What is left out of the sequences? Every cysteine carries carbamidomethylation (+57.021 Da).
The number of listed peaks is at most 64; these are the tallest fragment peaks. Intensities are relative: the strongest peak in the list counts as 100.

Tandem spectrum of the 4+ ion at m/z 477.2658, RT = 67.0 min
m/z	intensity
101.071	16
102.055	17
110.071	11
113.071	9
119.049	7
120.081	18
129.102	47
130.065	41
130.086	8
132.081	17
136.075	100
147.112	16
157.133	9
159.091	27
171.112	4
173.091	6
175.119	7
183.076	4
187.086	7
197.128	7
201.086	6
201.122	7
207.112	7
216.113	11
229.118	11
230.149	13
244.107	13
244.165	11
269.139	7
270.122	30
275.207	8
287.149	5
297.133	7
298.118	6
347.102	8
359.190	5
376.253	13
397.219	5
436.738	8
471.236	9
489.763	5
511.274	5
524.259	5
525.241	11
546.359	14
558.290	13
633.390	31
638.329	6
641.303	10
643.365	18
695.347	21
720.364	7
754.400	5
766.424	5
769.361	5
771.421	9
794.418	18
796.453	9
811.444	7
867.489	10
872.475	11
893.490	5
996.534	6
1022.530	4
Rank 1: QLYHLGVVEAYSGLTKK
Posterior probability: 99%
Competing matches: none close
Theoretical neutral mass: 1905.0360 Da | Precursor error: -1.0 ppm | Matched intensity: 57% | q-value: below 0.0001 | Protein match: ATP-dependent RNA helicase A (DHX9, Q08211) | Organism: Homo sapiens | Observed mass: 1905.034 Da | Stretches of unproven order: Q1-V7, G13-L14
Identified fragments: a1 at 101.07; immonium E at 102.06; immonium H at 110.07; y1-H2O at 129.10; y1-NH3 at 130.09; immonium Y at 136.08; y1 at 147.11; int LG at 171.11; int EA-CO at 173.09; int EA-H2O at 183.08; int EA at 201.09; int VE-CO at 201.12; int VE at 229.12; int TK at 230.15; y2 at 275.21; int SGLT at 359.19; y3 at 376.25; b7-H2O++ at 397.22; int YHLG at 471.24; y9-H2O++ at 489.76; b9-H2O++ at 511.27; b4-H2O at 524.26; b4-NH3 at 525.24; y5 at 546.36; y6 at 633.39; b5-NH3 at 638.33; b6-NH3 at 695.35; b7-NH3 at 794.42; y7 at 796.45; b7 at 811.44; y8 at 867.49; b8-NH3 at 893.49; y9 at 996.53; b9-NH3 at 1022.53

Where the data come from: The specimen is from Homo sapiens. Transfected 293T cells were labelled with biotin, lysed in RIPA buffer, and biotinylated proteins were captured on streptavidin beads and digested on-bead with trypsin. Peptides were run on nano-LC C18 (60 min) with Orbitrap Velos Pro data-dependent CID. Experimental condition: strain: HEK293T; material: cells, streptavidin pull-down of biotinylated proteins; treatment: biotin; dose: 500 µM biotin; time: 3 h biotin labelling; medium: DMEM with 10% fetal bovine serum. Protease for the digest: trypsin. Which instrument and fragmentation? LTQ Orbitrap Velos and HCD.